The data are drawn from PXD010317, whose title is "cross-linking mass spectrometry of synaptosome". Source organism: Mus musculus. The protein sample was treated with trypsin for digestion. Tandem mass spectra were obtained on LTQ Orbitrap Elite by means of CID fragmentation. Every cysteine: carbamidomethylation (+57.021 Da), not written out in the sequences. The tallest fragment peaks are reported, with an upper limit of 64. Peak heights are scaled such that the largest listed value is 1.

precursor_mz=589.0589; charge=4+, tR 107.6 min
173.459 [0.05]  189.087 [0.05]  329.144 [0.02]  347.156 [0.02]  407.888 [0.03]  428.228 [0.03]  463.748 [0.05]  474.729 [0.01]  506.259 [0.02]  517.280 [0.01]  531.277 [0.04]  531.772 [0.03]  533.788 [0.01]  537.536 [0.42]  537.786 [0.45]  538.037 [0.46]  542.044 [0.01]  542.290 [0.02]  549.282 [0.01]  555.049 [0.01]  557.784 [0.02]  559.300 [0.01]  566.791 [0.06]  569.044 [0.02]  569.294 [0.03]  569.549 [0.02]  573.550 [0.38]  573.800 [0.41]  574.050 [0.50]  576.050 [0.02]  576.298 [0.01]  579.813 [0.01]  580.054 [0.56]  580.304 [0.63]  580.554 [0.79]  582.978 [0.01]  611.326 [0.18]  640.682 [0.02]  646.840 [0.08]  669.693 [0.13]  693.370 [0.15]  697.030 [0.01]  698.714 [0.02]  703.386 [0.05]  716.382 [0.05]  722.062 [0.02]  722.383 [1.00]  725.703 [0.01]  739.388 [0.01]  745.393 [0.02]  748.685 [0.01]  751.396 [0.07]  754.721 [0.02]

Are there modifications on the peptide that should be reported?
No reportable modification.

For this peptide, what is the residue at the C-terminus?
Arginine, symbol R.

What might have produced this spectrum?
TSSASRPNFLAPLPHEMTQLR
Posterior probability: 0.99

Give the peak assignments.
| m/z | ion |
|---|---|
| 189.087 | b2 |
| 329.144 | b4-H2O |
| 347.156 | b4 |
| 407.888 | y10(3+) |
| 474.729 | b9(2+) |
| 506.259 | y8(2+) |
| 531.277 | b10(2+) |
| 557.784 | b11-H2O(2+) |
| 566.791 | b11(2+) |
| 569.294 | b16(3+) |
| 611.326 | y10(2+) |
| 640.682 | y16(3+) |
| 646.840 | y11(2+) |
| 669.693 | y17(3+) |
| 693.370 | y18(3+) |
| 703.386 | y12(2+) |
| 722.383 | y19(3+) |
| 751.396 | y20(3+) |

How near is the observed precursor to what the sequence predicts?
m/z calculated: 589.0575. Resulting error: +2.4 ppm.

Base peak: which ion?
The signal at m/z 722.383 corresponds to y19(3+), namely the last 19 residues (SASRPNFLAPLPHEMTQLR), charge 3+.